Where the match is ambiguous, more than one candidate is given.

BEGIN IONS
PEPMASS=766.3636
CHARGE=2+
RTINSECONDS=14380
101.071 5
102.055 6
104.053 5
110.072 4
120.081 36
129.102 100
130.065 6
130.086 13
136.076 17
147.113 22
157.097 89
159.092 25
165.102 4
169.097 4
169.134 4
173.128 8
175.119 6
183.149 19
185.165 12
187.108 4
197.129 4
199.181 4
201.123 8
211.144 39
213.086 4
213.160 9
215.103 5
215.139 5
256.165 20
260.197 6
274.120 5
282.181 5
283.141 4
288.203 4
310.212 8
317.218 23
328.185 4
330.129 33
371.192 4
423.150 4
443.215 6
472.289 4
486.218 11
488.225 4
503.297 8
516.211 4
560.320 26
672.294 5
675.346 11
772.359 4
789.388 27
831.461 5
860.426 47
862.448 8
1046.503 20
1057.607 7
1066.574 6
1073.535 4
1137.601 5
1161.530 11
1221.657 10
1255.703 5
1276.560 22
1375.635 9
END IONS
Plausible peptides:
1. (+43.01)-IVDDWANDGWGLK	99%
Chemical formula: C69H98N18O22 | Error: +1.5 ppm | Share of listed intensity explained: 64% | Cleavages seen: 12 of 12 | Taxon: Homo sapiens | Precursor neutral mass: 1530.713 Da
Marked peaks:
* 147.113 = y1
* 260.197 = y2
* 317.218 = y3
* 503.297 = y4
* 560.320 = y5
* 675.346 = y6
* 789.388 = y7
* 860.426 = y8
* 1046.503 = y9
* 1161.530 = y10
* 1276.560 = y11
* 1375.635 = y12
* 157.097 = b1
* 256.165 = b2
* 371.192 = b3
* 486.218 = b4
* 672.294 = b5
* 130.086 = y1-NH3
* 772.359 = y7-NH3
* 129.102 = a1
* 187.108 = VD-CO internal
* 215.103 = VD internal
* 330.129 = VDD internal
* 516.211 = VDDW internal
* 159.092 = immonium W

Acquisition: Organism of origin: Homo sapiens. The protein sample was treated with trypsin for digestion. Precursor fragmentation: HCD.